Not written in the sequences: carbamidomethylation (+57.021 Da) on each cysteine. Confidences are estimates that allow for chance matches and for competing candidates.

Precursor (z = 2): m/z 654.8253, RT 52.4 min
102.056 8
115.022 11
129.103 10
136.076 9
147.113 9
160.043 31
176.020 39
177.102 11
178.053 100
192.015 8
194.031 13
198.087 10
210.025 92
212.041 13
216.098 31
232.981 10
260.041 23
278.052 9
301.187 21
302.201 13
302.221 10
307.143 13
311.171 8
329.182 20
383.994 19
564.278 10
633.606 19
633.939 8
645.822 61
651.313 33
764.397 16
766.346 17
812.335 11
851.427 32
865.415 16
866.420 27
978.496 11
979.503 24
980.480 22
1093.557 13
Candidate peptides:
* QSLESLSSGLCK (secure)
Modified residues: only the fixed ones | Precursor mass error: -2.3 ppm | Backbone bonds with an ion: 8 of 11 | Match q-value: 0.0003 | From protein: Lysine-specific demethylase 3B (KDM3B, Q7LBC6) | Protein positions: 559-570 | Taxon: Homo sapiens | Measured neutral mass: 1307.636 Da
Peak labels: 102.056 is immonium E; 129.103 is y1-H2O; 147.113 is y1; 198.087 is b2-H2O; 216.098 is b2; 301.187 is a3; 307.143 is y2; 311.171 is b3-H2O; 329.182 is b3; 564.278 is y5; 645.822 is precursor-H2O++; 651.313 is y6; 764.397 is y7; 851.427 is y8; 980.480 is y9; 1093.557 is y10

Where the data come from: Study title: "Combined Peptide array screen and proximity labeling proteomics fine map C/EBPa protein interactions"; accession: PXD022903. Sample from Homo sapiens. Sample conditions: strain: NB4; material: cells; genotype: BirA* ligase only (control); extract: neutravidin pulldown of biotinylated proteins; method: BioID, label-free DDA, Q Exactive HF-X. The digest was prepared with trypsin. Fragmentation: HCD.